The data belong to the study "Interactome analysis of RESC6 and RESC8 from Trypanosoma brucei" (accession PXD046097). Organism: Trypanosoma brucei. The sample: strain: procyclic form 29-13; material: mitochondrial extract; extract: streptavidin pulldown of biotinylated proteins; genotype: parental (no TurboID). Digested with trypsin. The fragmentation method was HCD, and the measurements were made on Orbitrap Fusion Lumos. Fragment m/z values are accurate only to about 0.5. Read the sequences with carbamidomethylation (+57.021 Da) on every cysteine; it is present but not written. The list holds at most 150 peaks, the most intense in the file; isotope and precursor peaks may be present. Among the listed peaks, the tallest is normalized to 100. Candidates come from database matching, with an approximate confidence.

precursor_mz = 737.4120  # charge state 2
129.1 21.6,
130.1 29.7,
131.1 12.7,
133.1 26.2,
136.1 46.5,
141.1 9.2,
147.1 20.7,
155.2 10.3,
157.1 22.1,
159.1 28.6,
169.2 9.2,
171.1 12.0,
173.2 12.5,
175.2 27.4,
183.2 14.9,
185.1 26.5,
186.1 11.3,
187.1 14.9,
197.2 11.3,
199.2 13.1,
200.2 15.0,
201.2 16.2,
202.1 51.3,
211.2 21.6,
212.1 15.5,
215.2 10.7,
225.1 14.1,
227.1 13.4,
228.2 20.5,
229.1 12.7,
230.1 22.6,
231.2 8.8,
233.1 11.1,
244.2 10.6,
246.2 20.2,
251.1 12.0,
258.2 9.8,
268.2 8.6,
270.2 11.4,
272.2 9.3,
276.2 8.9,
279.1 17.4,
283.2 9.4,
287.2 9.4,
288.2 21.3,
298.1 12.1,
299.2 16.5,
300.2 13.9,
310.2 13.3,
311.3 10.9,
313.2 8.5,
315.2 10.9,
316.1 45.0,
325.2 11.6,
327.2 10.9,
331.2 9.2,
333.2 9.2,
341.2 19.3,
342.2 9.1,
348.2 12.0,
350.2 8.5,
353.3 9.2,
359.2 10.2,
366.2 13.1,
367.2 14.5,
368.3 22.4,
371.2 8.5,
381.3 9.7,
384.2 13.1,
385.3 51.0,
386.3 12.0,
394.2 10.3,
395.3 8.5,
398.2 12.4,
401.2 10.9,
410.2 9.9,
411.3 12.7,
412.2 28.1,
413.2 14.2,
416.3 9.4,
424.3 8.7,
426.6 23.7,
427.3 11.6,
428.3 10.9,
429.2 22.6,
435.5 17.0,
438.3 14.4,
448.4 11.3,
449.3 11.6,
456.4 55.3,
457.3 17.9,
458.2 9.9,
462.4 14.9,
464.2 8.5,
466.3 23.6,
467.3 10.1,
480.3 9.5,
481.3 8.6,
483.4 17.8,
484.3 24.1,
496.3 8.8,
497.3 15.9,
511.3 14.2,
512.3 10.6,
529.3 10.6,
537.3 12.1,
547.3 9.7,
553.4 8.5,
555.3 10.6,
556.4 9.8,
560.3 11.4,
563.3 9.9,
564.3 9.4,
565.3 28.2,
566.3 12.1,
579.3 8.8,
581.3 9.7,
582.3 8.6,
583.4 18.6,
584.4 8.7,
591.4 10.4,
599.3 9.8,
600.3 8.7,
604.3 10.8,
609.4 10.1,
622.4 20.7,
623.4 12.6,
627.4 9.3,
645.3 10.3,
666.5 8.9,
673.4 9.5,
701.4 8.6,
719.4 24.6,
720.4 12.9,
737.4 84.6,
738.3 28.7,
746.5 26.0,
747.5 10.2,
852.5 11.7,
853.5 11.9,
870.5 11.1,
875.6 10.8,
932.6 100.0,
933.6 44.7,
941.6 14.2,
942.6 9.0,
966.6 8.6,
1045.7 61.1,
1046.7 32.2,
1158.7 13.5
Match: SNNLLGEYVVPLR - near certain
Modified residues: none; Molecular formula: C66H108N18O20; Precursor error: +7.3 ppm; Share of listed intensity explained: 32%; Cleavages seen: 10 of 12; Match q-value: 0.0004; From protein: Phosphoinositide phospholipase C (Tb11.02.3780, Q385H1); Protein's organism: Trypanosoma brucei; Precursor neutral mass: 1472.809 Da; Order not shown by the fragments: S1-N2, P11-L12
Explained peaks: 932.6: y8 | 1045.7: y9 | 202.1: b2 | 385.3: y3 | 136.1: imm(Y) | 316.1: b3 | 933.6: y8+i | 1046.7: y9+i | 412.2: b4-17 | 175.2: y1 | 185.1: b2-17 | 746.5: y6 | 484.3: y4 | 429.2: b4 | 368.3: y3-17 | 157.1: y1-18 | 288.2: y2 or a3 | 583.4: y5 | 299.2: b3-17 | 1158.7: y10 | 298.1: b3-18 | 386.3: y3+i | 270.2: y2-18 | 401.2: a4 | 875.6: y7 | 747.5: y6+i | 599.3: b6 | 581.3: b6-18 | 584.4: y5+i